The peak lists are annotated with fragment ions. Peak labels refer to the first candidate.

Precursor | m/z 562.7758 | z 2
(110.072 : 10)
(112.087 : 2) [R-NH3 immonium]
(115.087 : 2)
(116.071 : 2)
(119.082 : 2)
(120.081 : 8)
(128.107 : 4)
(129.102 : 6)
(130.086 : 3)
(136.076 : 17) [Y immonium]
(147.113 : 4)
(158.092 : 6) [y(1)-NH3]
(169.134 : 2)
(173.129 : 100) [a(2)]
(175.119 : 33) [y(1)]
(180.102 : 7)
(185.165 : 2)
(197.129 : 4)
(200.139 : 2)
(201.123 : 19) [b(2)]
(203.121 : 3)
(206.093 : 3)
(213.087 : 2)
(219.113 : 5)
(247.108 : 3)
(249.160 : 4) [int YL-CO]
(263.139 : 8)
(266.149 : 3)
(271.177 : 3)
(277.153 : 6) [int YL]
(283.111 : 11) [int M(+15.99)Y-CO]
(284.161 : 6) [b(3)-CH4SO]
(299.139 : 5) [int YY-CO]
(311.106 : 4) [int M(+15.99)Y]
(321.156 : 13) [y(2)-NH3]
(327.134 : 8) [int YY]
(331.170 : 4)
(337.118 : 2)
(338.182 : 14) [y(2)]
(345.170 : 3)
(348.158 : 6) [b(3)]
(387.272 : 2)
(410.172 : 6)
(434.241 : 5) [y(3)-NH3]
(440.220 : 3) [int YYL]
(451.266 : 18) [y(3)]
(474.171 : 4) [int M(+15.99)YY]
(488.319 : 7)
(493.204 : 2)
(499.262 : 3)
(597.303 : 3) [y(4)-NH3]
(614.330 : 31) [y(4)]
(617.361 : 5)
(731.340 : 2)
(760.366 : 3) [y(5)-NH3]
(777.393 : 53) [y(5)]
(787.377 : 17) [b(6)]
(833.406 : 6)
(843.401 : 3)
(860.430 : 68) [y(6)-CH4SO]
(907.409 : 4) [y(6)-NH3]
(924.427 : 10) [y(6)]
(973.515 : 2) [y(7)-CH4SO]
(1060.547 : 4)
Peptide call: SLM(+15.99)YYLYR, near certain
Modified residues: oxidation on M3
Precursor error: -0.2 ppm
Bond coverage: 6 of 7
Measured neutral mass: 1123.537 Da

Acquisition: Species listed for the study: Spodoptera frugiperda and Trichoplusia ni. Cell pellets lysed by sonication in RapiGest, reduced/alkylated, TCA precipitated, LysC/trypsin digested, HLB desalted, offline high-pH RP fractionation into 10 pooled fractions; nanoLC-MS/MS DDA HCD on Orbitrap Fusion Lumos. Peptides were generated by digestion with trypsin. The software merged each recognised isotope cluster into one peak at charge 1.